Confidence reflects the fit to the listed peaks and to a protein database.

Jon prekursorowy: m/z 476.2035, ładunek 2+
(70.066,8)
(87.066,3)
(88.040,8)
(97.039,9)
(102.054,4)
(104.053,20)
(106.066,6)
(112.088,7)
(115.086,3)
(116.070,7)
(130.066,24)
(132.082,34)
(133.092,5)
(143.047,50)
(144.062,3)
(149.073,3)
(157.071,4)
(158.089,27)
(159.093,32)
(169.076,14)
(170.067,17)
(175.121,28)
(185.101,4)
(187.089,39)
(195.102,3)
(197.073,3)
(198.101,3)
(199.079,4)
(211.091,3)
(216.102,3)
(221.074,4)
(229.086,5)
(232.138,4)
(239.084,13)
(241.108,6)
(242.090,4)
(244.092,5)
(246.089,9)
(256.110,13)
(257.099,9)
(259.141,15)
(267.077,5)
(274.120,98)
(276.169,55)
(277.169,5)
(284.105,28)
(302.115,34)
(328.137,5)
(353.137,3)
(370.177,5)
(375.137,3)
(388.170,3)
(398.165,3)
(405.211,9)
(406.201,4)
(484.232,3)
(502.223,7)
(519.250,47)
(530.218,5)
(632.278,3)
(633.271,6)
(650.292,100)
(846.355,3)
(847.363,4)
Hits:
1) DWMNETR [0.99]
PTMs: none; Formula: C39H58N12O14S; Mass error: +0.9 ppm; Bond coverage: 5 of 6; Source protein: MICOS complex subunit MIC60 (408548, A0A7M7LQI1); Position in protein: 713-719; Taxon: Apis mellifera; Neutral mass: 950.392 Da; Order not shown by the fragments: D1-W2
Peak assignments: 650.292 y5; 274.120 a2; 276.169 y2; 519.250 y4; 302.115 b2; 159.093 immonium W; 175.121 y1; 284.105 b2-H2O; 158.089 y1-NH3; 104.053 immonium M; 259.141 y2-NH3; 405.211 y3; 246.089 internal MN; 88.040 a1; 112.088 immonium R-NH3; 502.223 y4-NH3; 633.271 y5-NH3; 244.092 internal NE; 277.169 y2 M+1; 102.054 immonium E; 216.102 internal NE-CO; 375.137 internal MNE; 632.278 y5-H2O

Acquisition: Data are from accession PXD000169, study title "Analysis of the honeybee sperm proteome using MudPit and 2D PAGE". Material from Apis mellifera was analysed. Sample details: material: sperm; time: adult male, 2-3 weeks after emergence; method: MudPIT, strong cation exchange then C18, Agilent QTOF. Proteins were cut into peptides with trypsin.